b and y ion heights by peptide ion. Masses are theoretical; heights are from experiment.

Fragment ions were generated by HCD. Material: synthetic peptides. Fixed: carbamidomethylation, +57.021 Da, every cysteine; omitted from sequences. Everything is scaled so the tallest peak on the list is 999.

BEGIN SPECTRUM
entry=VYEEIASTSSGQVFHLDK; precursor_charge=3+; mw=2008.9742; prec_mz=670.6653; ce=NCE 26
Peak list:
147.11   70 y(1)
262.14   130 y(2)
263.14   699 b(2)
375.22   120 y(3)
392.18   160 b(3)
472.25   40 y(8)^2
512.28   180 y(4)
515.77   50 y(9)^2
521.22   190 b(4)
559.29   90 y(10)^2
609.81   140 y(11)^2
634.31   50 b(5)
653.33   390 y(12)^2
659.35   210 y(5)
688.84   719 y(13)^2
705.35   30 b(6)
745.39   440 y(14)^2
758.42   110 y(6)
792.38   30 b(7)
809.91   420 y(15)^2
874.43   999 y(16)^2
874.93   899 b(16)^2
886.48   40 y(7)
932.44   10 b(17)^2
943.50   150 y(8)
955.96   310 y(17)^2
1030.53   170 y(9)
1117.56   200 y(10)
1218.61   120 y(11)
1305.64   180 y(12)
1376.68   110 y(13)
1489.76   10 y(14)
END SPECTRUM

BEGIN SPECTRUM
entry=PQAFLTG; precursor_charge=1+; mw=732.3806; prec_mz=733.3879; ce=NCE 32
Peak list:
177.09   30 y(2)
226.12   859 b(2)
290.17   40 y(3)
297.16   999 b(3)
444.22   649 b(4)
557.31   180 b(5)
658.36   60 b(6)
END SPECTRUM

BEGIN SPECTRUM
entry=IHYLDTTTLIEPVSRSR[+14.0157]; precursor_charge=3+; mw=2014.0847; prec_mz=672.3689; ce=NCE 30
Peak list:
189.13   20 y(1)
251.15   300 b(2)
358.21   50 y(6)^2
414.21   110 b(3)
586.34   20 y(10)^2
636.87   20 y(11)^2
687.39   170 y(12)^2
715.42   40 y(6)
744.90   160 y(13)^2
801.45   340 y(14)^2
844.46   10 y(7)
882.98   999 y(15)^2
951.51   20 y(16)^2
END SPECTRUM

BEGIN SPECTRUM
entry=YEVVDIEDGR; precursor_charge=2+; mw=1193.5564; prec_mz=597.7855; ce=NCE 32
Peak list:
175.12   30 y(1)
232.14   290 y(2)
293.11   999 b(2)
347.17   80 y(3)
392.18   210 b(3)
476.21   120 y(4)
491.25   10 b(4)
589.29   320 y(5)
704.32   569 y(6)
803.39   559 y(7)
902.46   559 y(8)
1031.50   90 y(9)
END SPECTRUM

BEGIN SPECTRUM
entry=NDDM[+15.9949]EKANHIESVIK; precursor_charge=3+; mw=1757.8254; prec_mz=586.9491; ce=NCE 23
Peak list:
147.11   370 y(1)
230.08   390 b(2)
260.20   60 y(2)
345.10   60 b(3)
413.25   190 y(7)^2
470.27   50 y(8)^2
492.14   30 b(4)
505.79   250 y(9)^2
536.21   569 b(9)^2
569.83   270 y(10)^2
592.75   380 b(10)^2
634.35   130 y(11)^2
657.27   70 b(11)^2
688.42   420 y(6)
700.79   130 b(12)^2
707.87   230 y(12)^2
750.33   340 b(13)^2
765.39   999 y(13)^2
806.87   509 b(14)^2
822.90   350 y(14)^2
934.36   50 b(8)
END SPECTRUM

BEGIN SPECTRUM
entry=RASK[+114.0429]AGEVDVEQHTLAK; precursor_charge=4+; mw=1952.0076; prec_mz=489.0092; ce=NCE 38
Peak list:
147.11   999 y(1)
218.15   889 y(2)
228.15   190 b(2)
279.16   140 b(4)^2
285.17   130 y(5)^2
314.68   190 b(5)^2
315.18   729 b(3)
331.23   380 y(3)
343.19   50 b(6)^2
407.71   140 b(7)^2
413.72   180 y(7)^2
432.28   779 y(4)
457.25   50 b(8)^2
463.26   410 y(8)^2
466.24   50 y(13)^3
514.76   100 b(9)^2
520.77   609 y(9)^2
557.32   410 b(4)
569.34   789 y(5)
570.31   420 y(10)^2
628.35   360 b(5)
663.34   170 y(12)^2
685.37   200 b(6)
697.40   490 y(6)
698.86   50 y(13)^2
761.37   40 b(13)^2
814.42   310 b(7)
826.44   899 y(7)
913.48   40 b(8)
925.51   350 y(8)
1028.51   90 b(9)
1040.54   629 y(9)
1139.61   130 y(10)
END SPECTRUM

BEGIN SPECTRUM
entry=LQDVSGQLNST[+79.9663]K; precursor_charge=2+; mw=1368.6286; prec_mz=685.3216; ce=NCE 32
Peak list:
147.11   140 y(1)
242.15   889 b(2)
357.18   939 b(3)
415.16   70 y(3)
456.25   70 b(4)
457.70   30 y(8)^2
529.20   190 y(4)
600.30   100 b(6)
642.29   220 y(5)
827.37   390 y(7)
914.40   999 y(8)
955.48   30 b(9)
1013.47   519 y(9)
1128.49   999 y(10)
END SPECTRUM

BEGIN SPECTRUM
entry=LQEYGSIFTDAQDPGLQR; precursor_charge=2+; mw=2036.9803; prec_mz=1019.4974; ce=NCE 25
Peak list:
175.12   50 y(1)
242.15   260 b(2)
303.18   70 y(2)
371.19   230 b(3)
534.26   70 b(4)
570.34   999 y(5)
678.31   80 b(6)
685.36   230 y(6)
791.39   110 b(7)
813.42   100 y(7)
884.46   80 y(8)
898.93   80 y(16)^2
999.49   150 y(9)
1100.53   310 y(10)
1247.60   729 y(11)
1360.69   190 y(12)
1447.72   120 y(13)
1468.66   90 b(13)
1504.74   290 y(14)
1667.80   130 y(15)
1796.84   90 y(16)
END SPECTRUM

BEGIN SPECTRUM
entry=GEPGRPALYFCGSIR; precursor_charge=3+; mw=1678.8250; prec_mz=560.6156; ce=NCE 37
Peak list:
175.12   180 y(1)
187.07   190 b(2)
288.20   30 y(2)
296.65   40 y(5)^2
370.18   20 y(6)^2
375.24   40 y(3)
432.26   370 y(4)
497.25   20 b(5)
592.29   450 y(5)
665.34   20 b(7)
670.35   20 y(11)^2
698.86   90 y(12)^2
739.36   400 y(6)
747.39   999 y(13)^2
778.42   60 b(8)
902.42   130 y(7)
941.48   30 b(9)
1015.50   40 y(8)
1086.54   20 y(9)
1183.59   180 y(10)
END SPECTRUM

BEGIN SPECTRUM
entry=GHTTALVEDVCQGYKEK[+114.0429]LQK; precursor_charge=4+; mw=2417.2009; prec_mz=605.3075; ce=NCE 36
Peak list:
147.11   310 y(1)
195.09   210 b(2)
275.17   130 y(2)
296.14   90 b(3)
388.26   70 y(3)
468.22   490 b(5)
554.31   150 y(8)^2
581.30   999 b(6)
618.34   60 y(9)^2
630.39   110 y(4)
680.37   180 b(7)
698.36   490 y(10)^2
747.89   240 y(11)^2
759.44   140 y(5)
805.40   340 y(12)^2
869.93   240 y(13)^2
887.53   130 y(6)
919.46   100 y(14)^2
924.44   100 b(9)
1050.59   110 y(7)
1072.53   50 b(18)^2
1107.62   210 y(8)
1235.67   60 y(9)
1395.70   50 y(10)
END SPECTRUM

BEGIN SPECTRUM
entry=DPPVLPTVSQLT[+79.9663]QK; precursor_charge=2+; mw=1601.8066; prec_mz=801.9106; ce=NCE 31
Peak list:
147.11   80 y(1)
213.09   460 b(2)
310.14   629 b(3)
409.21   839 b(4)
522.29   709 b(5)
744.40   110 y(13)^2
784.36   150 y(6)
819.46   60 b(8)
883.43   80 y(7)
1081.53   999 y(9)
1194.61   220 y(10)
1390.73   120 y(12)
END SPECTRUM

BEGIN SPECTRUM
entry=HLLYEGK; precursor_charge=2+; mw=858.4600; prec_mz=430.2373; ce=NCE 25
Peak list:
147.11   270 y(1)
204.13   969 y(2)
251.15   829 b(2)
333.18   150 y(3)
364.23   140 b(3)
496.24   240 y(4)
527.30   220 b(4)
609.32   999 y(5)
656.34   669 b(5)
713.36   200 b(6)
722.41   899 y(6)
END SPECTRUM

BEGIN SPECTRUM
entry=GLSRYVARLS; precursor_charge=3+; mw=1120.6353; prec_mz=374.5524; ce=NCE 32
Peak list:
106.05   10 y(1)
171.11   30 b(2)
219.13   20 y(2)
375.24   30 y(3)
414.25   30 b(4)
432.76   130 y(7)^2
446.27   170 y(4)
476.27   999 y(8)^2
532.81   20 y(9)^2
545.34   60 y(5)
577.31   30 b(5)
708.40   110 y(6)
END SPECTRUM